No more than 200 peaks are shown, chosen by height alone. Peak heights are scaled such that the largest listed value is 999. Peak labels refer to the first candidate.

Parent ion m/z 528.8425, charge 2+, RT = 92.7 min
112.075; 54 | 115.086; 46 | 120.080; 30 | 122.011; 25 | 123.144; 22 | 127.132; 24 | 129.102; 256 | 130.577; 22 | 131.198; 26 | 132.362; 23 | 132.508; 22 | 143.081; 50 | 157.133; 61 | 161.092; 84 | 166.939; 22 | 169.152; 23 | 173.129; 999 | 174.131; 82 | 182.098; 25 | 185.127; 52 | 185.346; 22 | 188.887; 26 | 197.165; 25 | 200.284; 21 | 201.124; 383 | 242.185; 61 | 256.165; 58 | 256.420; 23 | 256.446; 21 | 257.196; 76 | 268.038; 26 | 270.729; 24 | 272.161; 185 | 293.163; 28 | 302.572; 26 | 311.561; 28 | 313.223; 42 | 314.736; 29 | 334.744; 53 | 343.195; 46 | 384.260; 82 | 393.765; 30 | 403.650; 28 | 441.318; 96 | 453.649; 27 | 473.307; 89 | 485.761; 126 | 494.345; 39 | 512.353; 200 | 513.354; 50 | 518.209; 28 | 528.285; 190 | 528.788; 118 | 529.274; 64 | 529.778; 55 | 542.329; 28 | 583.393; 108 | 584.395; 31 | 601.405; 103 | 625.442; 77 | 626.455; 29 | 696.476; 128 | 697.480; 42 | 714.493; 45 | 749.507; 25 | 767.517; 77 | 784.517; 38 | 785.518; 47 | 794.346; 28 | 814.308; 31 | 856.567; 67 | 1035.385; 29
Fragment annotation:
161.092  y_2+ +AA
473.307  y_5+ +KAL
601.405  y_6+ +K
714.493  y_7+ +L
785.518  y_8+ +A
856.567  y_9+ +A
201.124  b_2+ +SL
272.161  b_3+ +A
343.195  b_4+ +A
143.081  y_2-H2O+
256.165  y_3-H2O+
173.129  a_2+
157.133  int(LA-CO)
185.127  int(LA)
242.185  int(LK)
257.196  int(KK)
313.223  int(ALK)
384.260  int(AALK)
441.318  int(ALKK)
174.131  a_2+ 13C
Candidate: SLAALKKALAA (prob. 0.99)
Modifications: none
Calculated mass: 1055.6703 Da
Mass error: +0.2 ppm
Bonds covered: 6 of 10
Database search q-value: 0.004

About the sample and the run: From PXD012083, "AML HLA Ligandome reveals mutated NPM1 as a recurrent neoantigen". Sample organism: Homo sapiens. Prep note: protease digestion skipped. Precursors were fragmented using HCD.